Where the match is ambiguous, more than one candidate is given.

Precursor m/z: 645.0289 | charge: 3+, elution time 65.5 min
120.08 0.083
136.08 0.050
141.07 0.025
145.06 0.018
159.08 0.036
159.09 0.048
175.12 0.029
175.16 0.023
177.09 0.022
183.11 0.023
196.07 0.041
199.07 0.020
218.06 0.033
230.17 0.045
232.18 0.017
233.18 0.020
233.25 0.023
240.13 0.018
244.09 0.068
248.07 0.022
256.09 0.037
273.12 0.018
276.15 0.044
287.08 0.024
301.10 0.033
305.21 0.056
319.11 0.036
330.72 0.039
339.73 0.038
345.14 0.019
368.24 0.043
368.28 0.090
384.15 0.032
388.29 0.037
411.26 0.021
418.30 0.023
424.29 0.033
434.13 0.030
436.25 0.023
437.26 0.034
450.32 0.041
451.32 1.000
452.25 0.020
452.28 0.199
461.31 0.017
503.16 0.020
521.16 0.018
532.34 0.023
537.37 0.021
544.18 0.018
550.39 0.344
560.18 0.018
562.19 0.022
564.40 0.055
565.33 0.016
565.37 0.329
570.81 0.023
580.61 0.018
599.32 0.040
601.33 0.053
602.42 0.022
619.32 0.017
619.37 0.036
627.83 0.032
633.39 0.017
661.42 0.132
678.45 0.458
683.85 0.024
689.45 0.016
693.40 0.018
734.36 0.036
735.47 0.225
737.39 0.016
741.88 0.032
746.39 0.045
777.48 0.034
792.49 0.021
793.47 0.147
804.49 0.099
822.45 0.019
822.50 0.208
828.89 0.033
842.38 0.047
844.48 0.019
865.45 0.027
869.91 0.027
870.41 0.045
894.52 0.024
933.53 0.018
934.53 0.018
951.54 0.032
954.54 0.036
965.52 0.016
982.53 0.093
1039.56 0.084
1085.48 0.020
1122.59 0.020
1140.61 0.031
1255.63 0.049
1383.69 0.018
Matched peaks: y1 451.32 | y2 550.39 | y3++ 339.73 | y4 793.47 | y5 894.52 | y6 951.54 | b1 452.28 | b2 565.37 | b3 678.45 | b4 735.47 | b5 822.50 | b6 982.53 | b7 1039.56 | b8 1140.61 | b9 1255.63 | b10 1383.69 | y3-NH3 661.42 | y6-H2O 933.53 | y9-H2O++ 619.32 | b5-H2O 804.49 | b8-H2O 1122.59 | a1 424.29 | a2 537.37 | a6 954.54 | internal-GT-H2O 141.07 | internal-GS 145.06 | internal-GT 159.08 | internal-C(+57.02)G 218.06 | internal-DQ 244.09 | internal-SC(+57.02) 248.07 | internal-C(+57.02)GT-H2O 301.10 | internal-C(+57.02)GT 319.11 | internal-TDQ 345.14 | internal-C(+57.02)GTD 434.13 | imm. F 120.08 | tag ion 305.21 | y6-H2O isotope 934.53
Putative peptide: (+304.21)-FILGSC(+57.02)GTDQVK(+304.21)
Conf.: 99%
Mods: a TMTpro tag on the N-terminus, carbamidomethylation on C6 and a TMTpro tag on K12
Precursor mass error: +0.7 ppm
Explained intensity: 69%
Cleavages seen: 11 of 11
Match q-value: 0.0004
Protein match: Protein rogdi homolog (Rogdi, Q3TDK6)
Location: 61-72
Residues the ladder does not order: none

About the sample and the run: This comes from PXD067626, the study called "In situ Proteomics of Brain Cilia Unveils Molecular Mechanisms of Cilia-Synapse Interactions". The specimen is from Mus musculus. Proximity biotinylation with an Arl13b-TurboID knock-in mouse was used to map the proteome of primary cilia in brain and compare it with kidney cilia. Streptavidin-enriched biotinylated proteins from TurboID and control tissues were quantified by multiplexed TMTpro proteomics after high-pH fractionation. Conditions of this sample: extract: streptavidin-enriched biotinylated proteins; fraction: fraction 9. Digestion enzyme: trypsin. Note that fragmentation was by HCD.